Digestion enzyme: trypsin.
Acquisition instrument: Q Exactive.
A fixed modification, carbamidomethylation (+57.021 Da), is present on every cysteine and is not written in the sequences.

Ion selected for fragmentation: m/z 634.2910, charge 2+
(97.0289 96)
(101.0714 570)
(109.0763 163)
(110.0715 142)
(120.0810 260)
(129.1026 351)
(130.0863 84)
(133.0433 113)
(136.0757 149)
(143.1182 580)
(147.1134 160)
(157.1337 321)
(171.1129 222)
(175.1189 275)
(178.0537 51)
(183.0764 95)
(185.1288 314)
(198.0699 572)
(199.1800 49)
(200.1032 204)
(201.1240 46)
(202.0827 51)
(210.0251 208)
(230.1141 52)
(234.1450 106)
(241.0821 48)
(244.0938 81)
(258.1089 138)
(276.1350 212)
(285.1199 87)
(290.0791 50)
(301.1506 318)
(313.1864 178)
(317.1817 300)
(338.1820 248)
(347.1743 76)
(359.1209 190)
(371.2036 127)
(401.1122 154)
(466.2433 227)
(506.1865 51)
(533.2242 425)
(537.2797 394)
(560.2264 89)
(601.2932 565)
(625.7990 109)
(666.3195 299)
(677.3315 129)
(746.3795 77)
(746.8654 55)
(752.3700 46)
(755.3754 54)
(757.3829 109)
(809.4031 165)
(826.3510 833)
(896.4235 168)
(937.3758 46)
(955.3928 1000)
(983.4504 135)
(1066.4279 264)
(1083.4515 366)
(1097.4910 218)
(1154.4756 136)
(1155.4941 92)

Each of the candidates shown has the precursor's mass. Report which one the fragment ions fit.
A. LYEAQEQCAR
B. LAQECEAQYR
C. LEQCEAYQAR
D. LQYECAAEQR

LAQECEAQYR, candidate B. b and y ions that find a matching peak: 2 for A, 10 for B, 3 for C and 2 for D.

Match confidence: 99%
Ion assignments: 955.3928 -> y7, 826.3510 -> y6, 101.0714 -> imm Q, 533.2242 -> y8-H2O++, 537.2797 -> y4, 1083.4515 -> y8, 157.1337 -> a2, 185.1288 -> b2, 666.3195 -> y5, 175.1189 -> y1, 1066.4279 -> y8-NH3, 338.1820 -> y2, 466.2433 -> y3, 200.1032 -> internal AQ, 313.1864 -> b3, 136.0757 -> imm Y, 258.1089 -> internal QE, 133.0433 -> imm C(cam), 230.1141 -> internal QE-CO, 290.0791 -> internal EC, 937.3758 -> y7-H2O